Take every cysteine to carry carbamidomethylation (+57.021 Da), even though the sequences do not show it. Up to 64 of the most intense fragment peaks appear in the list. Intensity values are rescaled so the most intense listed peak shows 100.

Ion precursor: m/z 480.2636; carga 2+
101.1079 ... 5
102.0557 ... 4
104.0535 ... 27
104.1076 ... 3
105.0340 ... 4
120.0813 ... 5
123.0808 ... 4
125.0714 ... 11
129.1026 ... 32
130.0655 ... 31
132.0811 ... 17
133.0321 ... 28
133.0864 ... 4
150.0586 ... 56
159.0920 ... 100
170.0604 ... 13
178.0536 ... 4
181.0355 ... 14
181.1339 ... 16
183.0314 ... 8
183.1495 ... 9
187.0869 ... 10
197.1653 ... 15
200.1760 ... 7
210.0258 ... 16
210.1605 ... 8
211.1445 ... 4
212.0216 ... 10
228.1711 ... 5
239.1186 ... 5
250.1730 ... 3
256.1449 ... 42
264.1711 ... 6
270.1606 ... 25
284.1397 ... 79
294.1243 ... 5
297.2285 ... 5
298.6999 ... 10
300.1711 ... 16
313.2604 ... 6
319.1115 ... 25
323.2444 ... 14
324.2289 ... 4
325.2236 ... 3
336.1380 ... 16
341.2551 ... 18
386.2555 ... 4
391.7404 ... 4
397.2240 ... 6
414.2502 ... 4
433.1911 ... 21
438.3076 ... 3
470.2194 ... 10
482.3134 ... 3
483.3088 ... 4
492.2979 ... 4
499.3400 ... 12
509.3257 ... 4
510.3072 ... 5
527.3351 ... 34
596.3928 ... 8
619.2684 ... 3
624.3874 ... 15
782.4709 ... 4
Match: KVIWPWM
ID confidence: 99%
Elemental formula: C49H70N10O8S
Monoisotopic mass: 958.5099 Da
Share of listed intensity explained: 59%
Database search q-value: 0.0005
Observed mass: 958.513 Da
Fragment annotation:
150.0586  y1+
336.1380  y2+
433.1911  y3+
619.2684  y4+
228.1711  b2+
341.2551  b3+
527.3351  b4+
264.1711  b4++
624.3874  b5+
210.1605  b2-H2O+
211.1445  b2-NH3+
323.2444  b3-H2O+
324.2289  b3-NH3+
509.3257  b4-H2O+
510.3072  b4-NH3+
397.2240  b6-NH3++
101.1079  a1+
200.1760  a2+
313.2604  a3+
499.3400  a4+
596.3928  a5+
256.1449  internal-WP-CO
284.1397  internal-WP
300.1711  internal-IW
470.2194  internal-WPW
104.0535  immonium M
159.0920  immonium W

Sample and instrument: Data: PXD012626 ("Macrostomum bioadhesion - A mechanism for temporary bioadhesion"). Source organism: Macrostomum lignano. Experimental condition: strain: DV1; material: tail tissue; extract: deglycosylated. Enzymatic digestion was performed using Lys-N. Instrument used: Q Exactive. Fragmentation used: HCD.